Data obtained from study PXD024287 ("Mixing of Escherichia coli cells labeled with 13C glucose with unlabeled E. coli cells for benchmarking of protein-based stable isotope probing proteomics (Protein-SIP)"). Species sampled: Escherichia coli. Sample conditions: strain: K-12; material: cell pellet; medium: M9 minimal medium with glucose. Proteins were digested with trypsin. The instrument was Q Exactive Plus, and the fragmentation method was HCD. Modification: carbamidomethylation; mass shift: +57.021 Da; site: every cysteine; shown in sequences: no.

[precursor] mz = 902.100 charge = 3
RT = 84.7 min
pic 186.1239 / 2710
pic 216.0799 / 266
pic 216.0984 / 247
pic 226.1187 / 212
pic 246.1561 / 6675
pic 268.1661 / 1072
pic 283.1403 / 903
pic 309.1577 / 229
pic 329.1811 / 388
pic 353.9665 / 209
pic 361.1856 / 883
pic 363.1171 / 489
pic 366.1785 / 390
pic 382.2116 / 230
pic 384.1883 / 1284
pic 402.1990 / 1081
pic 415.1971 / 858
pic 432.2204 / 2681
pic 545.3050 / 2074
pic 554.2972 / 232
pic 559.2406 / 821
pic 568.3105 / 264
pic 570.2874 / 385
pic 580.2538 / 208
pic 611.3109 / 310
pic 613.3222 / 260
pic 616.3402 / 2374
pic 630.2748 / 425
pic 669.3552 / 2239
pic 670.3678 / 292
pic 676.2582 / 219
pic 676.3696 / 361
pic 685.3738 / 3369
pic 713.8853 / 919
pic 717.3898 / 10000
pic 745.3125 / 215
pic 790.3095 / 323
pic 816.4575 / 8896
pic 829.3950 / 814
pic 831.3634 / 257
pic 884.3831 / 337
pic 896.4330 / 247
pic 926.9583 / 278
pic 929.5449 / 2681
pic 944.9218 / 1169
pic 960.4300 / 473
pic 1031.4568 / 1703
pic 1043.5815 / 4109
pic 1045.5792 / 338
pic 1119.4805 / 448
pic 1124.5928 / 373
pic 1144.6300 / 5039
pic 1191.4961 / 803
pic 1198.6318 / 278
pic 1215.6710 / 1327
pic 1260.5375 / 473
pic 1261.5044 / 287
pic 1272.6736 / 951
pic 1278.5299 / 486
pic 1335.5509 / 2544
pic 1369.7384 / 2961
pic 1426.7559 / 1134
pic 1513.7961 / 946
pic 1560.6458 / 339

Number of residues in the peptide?
27 residues.

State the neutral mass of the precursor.
2703.278 Da, calculated as (m/z − 1.00728) × 3.

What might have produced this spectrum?
* TDGKPAVCMACSGPGATNLVTAIADAR [confident, 99%]

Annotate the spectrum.
186.1239,int GK
216.0984,int TN
226.1187,int PGA
246.1561,y2
268.1661,int PAV
283.1403,int GPGA
329.1811,int TNL
361.1856,y3
363.1171,int CMA
384.1883,b4-H2O
402.1990,b4
415.1971,b8²⁺
432.2204,y4
545.3050,y5
554.2972,int PGATNL
559.2406,int PAVCM
570.2874,b6
616.3402,y6
630.2748,int PAVCMA
669.3552,b7
676.3696,y14-H2O²⁺
685.3738,y14²⁺
713.8853,y15²⁺
717.3898,y7
745.3125,b15²⁺
816.4575,y8
829.3950,b8
831.3634,b17²⁺
896.4330,prec-NH3³⁺
929.5449,y9
944.9218,b19²⁺
960.4300,b9
1031.4568,b10
1043.5815,y10
1144.6300,y11
1191.4961,b11
1198.6318,y12-NH3
1215.6710,y12
1261.5044,b12-NH3
1278.5299,b12
1335.5509,b13
1369.7384,y14
1426.7559,y15
1513.7961,y16
1560.6458,b16

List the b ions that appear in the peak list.
b4, b6, b7, b8, b9, b10, b11, b12, b13, b15, b16, b17 and b19.

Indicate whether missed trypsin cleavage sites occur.
No.

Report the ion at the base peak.
m/z 717.3898 corresponds to y7, i.e. the last 7 residues (TAIADAR), charge 1+.

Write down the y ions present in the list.
y2, y3, y4, y5, y6, y7, y8, y9, y10, y11, y12, y14, y15 and y16.